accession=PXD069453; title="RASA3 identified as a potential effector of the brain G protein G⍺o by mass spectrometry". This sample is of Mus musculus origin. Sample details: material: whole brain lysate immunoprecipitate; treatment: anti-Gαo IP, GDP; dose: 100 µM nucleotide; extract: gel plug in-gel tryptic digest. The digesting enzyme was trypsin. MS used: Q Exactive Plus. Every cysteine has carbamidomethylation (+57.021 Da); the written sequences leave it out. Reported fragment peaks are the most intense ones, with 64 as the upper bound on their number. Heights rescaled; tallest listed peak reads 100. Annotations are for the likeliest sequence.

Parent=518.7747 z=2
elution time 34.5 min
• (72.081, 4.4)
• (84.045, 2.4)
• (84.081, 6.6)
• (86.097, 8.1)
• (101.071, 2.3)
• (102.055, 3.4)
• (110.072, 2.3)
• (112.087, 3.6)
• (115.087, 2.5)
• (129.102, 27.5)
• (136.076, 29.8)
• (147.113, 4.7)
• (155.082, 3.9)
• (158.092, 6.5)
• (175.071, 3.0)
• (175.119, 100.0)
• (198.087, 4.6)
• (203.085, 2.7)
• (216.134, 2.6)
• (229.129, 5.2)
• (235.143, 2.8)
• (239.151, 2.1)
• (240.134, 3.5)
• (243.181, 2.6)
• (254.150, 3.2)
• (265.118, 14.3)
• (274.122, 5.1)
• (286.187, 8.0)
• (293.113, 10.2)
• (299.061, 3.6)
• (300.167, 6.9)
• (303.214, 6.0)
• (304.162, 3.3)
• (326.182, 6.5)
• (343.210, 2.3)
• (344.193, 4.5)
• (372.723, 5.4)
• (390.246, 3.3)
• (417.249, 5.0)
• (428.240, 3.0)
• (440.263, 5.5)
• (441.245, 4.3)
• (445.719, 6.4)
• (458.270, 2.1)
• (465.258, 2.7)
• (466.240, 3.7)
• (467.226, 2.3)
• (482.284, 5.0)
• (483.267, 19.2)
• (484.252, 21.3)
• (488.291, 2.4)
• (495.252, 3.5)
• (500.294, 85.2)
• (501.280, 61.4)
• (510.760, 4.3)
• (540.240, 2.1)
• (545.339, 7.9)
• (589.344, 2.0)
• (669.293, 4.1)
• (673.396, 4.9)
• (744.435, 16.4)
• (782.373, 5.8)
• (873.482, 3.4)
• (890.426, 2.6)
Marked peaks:
175.12 y1 +R
304.16 y2 +E
417.25 y3 +L
545.34 y4 +K
673.40 y5 +Q
744.44 y6 +A
372.72 y6++
873.48 y7 +E
293.11 b2 +YE
158.09 y1-NH3
428.24 y7-H2O++
265.12 a2
84.05 Imm-E-H2O
84.08 Imm-K-NH3
86.10 Imm-L/I
101.07 Imm-Q
102.06 Imm-E
112.09 Imm-R-NH3
136.08 Imm-Y
First choice: YEAQKLER (prob. 0.99)
Calculated mass: 1035.5349 Da | Matched intensity: 39% | Bonds covered: 7 of 7 | Observed mass: 1035.535 Da | Order not fixed by the main ion series: none